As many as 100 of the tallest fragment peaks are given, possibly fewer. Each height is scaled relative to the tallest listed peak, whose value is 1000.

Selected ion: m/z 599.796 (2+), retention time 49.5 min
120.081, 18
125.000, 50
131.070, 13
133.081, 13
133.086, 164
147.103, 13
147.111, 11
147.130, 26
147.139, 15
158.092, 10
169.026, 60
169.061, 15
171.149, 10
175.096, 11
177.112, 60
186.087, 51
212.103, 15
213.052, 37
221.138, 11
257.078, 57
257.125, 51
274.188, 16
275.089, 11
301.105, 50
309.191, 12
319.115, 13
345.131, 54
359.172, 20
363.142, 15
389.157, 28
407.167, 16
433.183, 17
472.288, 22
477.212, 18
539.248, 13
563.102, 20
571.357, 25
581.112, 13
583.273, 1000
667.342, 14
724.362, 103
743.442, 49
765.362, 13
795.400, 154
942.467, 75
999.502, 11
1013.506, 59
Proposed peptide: ANAFAGYTEVR, probability 99%
Mods: none
Molecular formula: C53H79N15O17
Monoisotopic mass: 1197.5778 Da
Protein: Phosphoglycerate kinase (pgk, Q97S89)
Protein positions: 273-283
Taxon: Streptococcus pneumoniae
Observed mass: 1197.577 Da
Specificity: one end was not made by the enzyme
Residues the ladder does not order: A1-N2, Y7-E9, V10-R11
Assignments:
ion	m/z
imm. F	120.08
a2	158.09
b2-NH3	169.06
b2	186.09
b3	257.13
y2	274.19
y5	667.34
y6	724.36
y7	795.40
y8	942.47
y9	1013.51

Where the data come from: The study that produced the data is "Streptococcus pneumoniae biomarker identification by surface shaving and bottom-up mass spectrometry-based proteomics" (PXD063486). The origin of the sample is Streptococcus pneumoniae. Surface proteomics of 11 genetically diverse clinical Streptococcus pneumoniae strains, selected by pan-genome analysis, to find species-specific protein and peptide biomarkers for diagnostics and treatment targets. Each strain was surface-shaved with trypsin in three biological replicates and analysed by label-free LC-MS/MS. Cells grown 18 h on Columbia blood agar, washed in PBS, immobilised in LPI flow cells, surface-shaved with trypsin 20 min, overnight digestion, desalted; nanoLC C18, 90 min gradient, Orbitrap DDA HCD, label-free quantification. Proteins were cut into peptides with trypsin.